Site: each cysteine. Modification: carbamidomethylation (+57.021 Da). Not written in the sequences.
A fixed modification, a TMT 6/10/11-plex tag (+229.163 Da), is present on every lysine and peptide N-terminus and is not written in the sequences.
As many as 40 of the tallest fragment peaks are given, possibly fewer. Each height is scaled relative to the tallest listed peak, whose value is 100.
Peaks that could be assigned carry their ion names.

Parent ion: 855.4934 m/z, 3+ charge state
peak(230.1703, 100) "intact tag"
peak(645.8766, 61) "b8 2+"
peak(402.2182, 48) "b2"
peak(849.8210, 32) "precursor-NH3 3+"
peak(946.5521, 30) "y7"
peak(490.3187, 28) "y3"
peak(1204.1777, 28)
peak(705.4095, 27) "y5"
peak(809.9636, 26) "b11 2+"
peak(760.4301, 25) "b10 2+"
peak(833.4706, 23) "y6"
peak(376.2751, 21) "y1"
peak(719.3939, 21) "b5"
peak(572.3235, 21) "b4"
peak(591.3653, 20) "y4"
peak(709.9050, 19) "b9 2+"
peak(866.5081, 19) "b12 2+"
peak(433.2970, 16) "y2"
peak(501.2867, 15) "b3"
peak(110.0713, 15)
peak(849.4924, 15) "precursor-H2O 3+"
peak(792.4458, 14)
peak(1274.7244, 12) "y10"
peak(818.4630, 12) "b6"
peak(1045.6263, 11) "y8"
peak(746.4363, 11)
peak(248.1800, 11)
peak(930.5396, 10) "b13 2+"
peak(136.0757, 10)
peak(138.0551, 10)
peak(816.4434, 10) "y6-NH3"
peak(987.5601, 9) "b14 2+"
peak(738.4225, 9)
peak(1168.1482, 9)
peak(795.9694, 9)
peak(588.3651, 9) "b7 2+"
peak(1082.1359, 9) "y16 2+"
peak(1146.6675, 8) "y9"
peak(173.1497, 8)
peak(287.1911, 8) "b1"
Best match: GDVAFVKDQTVLQNTGGK (confidence 0.99)
Formula: C105[13C]12H193N26[15N]3O34
Precursor mass error: +0.2 ppm
Residues whose order the peaks leave open: none

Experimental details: This sample is of Canis lupus origin. Experimental condition: material: serum. Enzymatic digestion was performed using trypsin. Analysis was carried out on Q Exactive.